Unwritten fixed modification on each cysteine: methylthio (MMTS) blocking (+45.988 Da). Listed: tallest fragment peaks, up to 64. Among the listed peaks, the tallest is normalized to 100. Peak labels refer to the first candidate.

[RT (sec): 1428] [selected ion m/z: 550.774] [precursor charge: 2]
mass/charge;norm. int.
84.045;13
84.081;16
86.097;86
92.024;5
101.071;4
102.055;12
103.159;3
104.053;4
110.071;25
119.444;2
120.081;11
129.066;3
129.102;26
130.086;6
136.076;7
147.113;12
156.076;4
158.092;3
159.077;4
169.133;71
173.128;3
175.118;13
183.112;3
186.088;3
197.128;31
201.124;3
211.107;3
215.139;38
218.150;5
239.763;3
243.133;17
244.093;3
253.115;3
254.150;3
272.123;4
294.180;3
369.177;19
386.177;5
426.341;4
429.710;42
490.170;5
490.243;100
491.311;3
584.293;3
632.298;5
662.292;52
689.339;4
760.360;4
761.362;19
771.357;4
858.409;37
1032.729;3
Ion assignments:
mz,ion
84.045,Imm-E-H2O
86.097,Imm-L/I
102.055,Imm-E
104.053,Imm-M
158.092,y1-NH3
169.133,PV-CO internal
175.118,y1
197.128,PV internal
215.139,a2
243.133,b2
254.150,PVG internal
272.123,VGD internal
369.177,PVGD internal
429.710,y8++
490.243,y4
662.292,y6
761.362,y7
858.409,y8
Match: IEPVGDPSMR
Certainty: 0.99
PTMs: none; Elemental formula: C46H77N13O16S; Calculated monoisotopic mass: 1099.5332 Da; Intensity explained: 74%; Bond coverage: 5 of 9; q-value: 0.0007; Source protein: LOW QUALITY PROTEIN: titin (LOC103524768, A0A3Q0IN52); Location: 651-660; Neutral mass: 1099.533 Da

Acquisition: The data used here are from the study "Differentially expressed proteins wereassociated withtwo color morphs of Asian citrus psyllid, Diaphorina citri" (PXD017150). The sample is from Diaphorina citri. The protease used was trypsin. Instrument: Q Exactive.